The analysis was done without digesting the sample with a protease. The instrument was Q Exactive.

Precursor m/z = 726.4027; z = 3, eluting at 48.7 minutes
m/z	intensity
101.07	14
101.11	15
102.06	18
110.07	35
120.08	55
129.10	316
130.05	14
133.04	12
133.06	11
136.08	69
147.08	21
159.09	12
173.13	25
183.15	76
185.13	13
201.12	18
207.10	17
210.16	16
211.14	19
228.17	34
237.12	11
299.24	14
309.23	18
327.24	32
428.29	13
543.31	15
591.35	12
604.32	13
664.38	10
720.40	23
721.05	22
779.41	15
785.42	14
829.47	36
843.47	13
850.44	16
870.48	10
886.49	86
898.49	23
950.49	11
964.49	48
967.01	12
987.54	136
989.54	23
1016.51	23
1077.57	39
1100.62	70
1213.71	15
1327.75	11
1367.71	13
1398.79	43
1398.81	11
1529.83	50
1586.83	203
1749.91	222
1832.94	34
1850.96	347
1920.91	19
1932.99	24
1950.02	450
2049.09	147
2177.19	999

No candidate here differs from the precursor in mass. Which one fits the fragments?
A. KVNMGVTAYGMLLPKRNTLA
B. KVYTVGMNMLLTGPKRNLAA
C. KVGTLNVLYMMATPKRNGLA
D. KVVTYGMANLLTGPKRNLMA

It's D: KVVTYGMANLLTGPKRNLMA. Matched b and y ions by option: 5 for A, 9 for B, 3 for C and 21 for D.

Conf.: very strong
What each peak is: {"a1": 101.11, "Y immonium": 136.08, "int(VT-CO)": 173.13, "int(VT)": 201.12, "b2-H2O": 210.16, "b2-NH3": 211.14, "b2": 228.17, "a3": 299.24, "b3-H2O": 309.23, "b3": 327.24, "b4": 428.29, "b5": 591.35, "y5": 604.32, "y12^2+": 664.38, "precursor-H2O^3+": 720.40, "b7": 779.41, "y15-NH3^2+": 785.42, "y7": 829.47, "y8": 886.49, "b9": 964.49, "y18-NH3^2+": 967.01, "y9": 987.54, "b10": 1077.57, "y10": 1100.62, "y11": 1213.71, "y12": 1327.75, "y13": 1398.79, "y14": 1529.83, "y16": 1749.91, "y17-H2O": 1832.94, "y17": 1850.96, "y18-NH3": 1932.99, "y18": 1950.02, "y19": 2049.09, "precursor": 2177.19}